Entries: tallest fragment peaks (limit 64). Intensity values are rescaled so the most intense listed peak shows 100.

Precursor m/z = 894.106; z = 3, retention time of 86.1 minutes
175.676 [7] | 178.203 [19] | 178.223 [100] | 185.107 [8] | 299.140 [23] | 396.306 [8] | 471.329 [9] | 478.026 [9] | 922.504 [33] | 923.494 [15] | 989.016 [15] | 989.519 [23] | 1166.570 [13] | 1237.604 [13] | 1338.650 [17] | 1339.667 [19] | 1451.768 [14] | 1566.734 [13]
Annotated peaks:
- 922.504: y7
- 1166.570: y9 +ED
- 1237.604: y10 +A
- 1338.650: y11 +T
- 1566.734: y13 +DI
- 989.016: y17++
- 299.140: a2
- 989.519: y17++ 13C
Best candidate: YYTEFPTVLDITAEDPSK(gg)SYVK
Confidence: medium
Runners-up: YYTEFPTVLDITAEDPSKSYVK(gg) - very low
Species: Homo sapiens

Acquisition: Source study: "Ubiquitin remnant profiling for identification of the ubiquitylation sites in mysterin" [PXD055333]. Biological source: Homo sapiens. Conditions of this sample: strain: HEK293T; material: cells; extract: K-ε-GG ubiquitin remnant peptide enrichment. The proteins were cleaved with trypsin. The measurements used Orbitrap Fusion Lumos as the mass spectrometer and HCD for fragmentation.